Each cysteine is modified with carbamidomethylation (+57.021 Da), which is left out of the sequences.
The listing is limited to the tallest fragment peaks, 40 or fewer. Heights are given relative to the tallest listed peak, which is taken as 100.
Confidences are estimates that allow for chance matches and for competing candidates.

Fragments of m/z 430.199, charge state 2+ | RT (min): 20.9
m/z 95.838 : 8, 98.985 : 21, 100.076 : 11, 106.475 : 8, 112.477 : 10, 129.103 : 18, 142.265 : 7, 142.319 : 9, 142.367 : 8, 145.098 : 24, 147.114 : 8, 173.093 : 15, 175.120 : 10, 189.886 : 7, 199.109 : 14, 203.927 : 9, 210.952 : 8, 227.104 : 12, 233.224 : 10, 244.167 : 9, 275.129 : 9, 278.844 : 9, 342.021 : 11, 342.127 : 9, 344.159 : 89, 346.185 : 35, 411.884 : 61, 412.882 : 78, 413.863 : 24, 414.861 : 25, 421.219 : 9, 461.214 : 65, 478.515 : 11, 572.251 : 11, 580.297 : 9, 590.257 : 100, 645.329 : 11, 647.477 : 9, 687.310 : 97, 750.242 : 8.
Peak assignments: 175.120 (y1 +R), 346.185 (y3 +NG), 461.214 (y4 +D), 590.257 (y5 +E), 687.310 (y6 +P), 344.159 (y6++), 173.093 (b2 +AT), 572.251 (y5-H2O), 145.098 (a2), 199.109 (int. TP), 227.104 (int. PE)
Likeliest peptide: ATPEDNGR, probability 99%
PTMs: none
Monoisotopic mass: 858.3832 Da
From protein: Intercellular adhesion molecule 1 (ICAM1, P05362)
Position in protein: 360-367
Taxon: Homo sapiens
Observed mass: 858.383 Da
Order not fixed by the main ion series: A1-T2, N6-G7

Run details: The sample originates from Homo sapiens. Experimental condition: strain: Huh7.5; material: hepatoma cells; treatment: transfected with eYFP-ATZ; extract: GFP-Trap pull-down of eYFP-ATZ. Protease for the digest: trypsin. Acquired with HCD fragmentation.